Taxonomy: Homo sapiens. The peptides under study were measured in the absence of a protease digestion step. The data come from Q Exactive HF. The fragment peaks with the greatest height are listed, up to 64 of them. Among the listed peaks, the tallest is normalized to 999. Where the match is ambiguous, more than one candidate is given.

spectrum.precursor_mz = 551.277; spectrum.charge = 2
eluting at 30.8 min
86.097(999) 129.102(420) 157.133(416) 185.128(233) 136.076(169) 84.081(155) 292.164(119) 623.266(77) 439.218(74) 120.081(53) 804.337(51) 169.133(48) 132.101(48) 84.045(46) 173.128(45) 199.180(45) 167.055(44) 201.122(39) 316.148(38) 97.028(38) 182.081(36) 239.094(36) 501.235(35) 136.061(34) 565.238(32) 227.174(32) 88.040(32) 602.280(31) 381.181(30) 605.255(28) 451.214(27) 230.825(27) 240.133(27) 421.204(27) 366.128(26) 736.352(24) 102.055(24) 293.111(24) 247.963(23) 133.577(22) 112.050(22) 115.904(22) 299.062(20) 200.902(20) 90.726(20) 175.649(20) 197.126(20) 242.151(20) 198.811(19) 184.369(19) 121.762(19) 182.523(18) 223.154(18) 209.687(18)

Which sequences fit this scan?
1. ALISDYKEY (high, 98%)

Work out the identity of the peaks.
{"imm(L/I)": 86.097, "a2": 157.133, "b2": 185.128, "imm(Y)": 136.076, "imm(K-NH3)": 84.081, "internal YK": 292.164, "y3": 439.218, "y6": 804.337, "imm(E-H2O)": 84.045, "internal IS-CO": 173.128, "internal LI-CO": 199.180, "internal IS": 201.122, "internal ISD": 316.148, "y1": 182.081, "internal LI": 227.174, "imm(D)": 88.040, "y4": 602.280, "y3-H2O": 421.204, "internal SDY": 366.128, "imm(E)": 102.055, "y2-H2O": 293.111}